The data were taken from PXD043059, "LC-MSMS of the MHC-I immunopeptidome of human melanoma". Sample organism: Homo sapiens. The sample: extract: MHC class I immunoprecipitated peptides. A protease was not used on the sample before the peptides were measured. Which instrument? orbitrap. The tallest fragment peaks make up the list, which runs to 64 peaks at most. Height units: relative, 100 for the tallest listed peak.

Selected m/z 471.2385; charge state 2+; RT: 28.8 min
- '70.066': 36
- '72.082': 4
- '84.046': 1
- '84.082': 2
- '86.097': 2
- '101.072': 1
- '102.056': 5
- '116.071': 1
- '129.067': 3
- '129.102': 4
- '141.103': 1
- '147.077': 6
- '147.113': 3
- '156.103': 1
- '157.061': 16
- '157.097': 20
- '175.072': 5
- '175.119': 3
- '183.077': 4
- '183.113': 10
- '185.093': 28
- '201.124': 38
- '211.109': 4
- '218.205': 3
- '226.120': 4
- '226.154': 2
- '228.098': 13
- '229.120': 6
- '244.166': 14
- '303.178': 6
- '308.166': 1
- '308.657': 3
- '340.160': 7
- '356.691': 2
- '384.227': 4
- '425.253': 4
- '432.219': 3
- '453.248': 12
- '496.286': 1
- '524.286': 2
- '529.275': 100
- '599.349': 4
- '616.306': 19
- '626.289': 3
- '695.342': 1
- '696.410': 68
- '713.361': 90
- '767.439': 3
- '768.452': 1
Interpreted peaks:
| m/z | ion |
|---|---|
| 175.119 | y_1 +R |
| 303.178 | y_3 +AG |
| 432.219 | y_4 +E |
| 529.275 | y_5 +P |
| 616.306 | y_6 +S |
| 308.657 | y_6(2+) |
| 713.361 | y_7 +P |
| 229.120 | b_2 +EV |
| 695.342 | y_7-18 |
| 211.109 | b_2-18 |
| 102.056 | a_1 |
| 201.124 | a_2 |
| 101.072 | AG-28 internal |
| 129.067 | AG internal |
| 157.097 | PS-28 internal |
| 185.093 | PS internal |
| 70.066 | imm(P) |
| 72.082 | imm(V) |
| 84.046 | imm(E-18) |
Interpretation: EVPSPEAGR (prob. 99%)
Elemental formula: C39H64N12O15; Monoisotopic mass: 940.4614 Da; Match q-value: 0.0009; From protein: Mitochondrial fission process protein 1 (MTFP1, Q9UDX5); Residues: 65-73; Protein's organism: Homo sapiens; Precursor neutral mass: 940.462 Da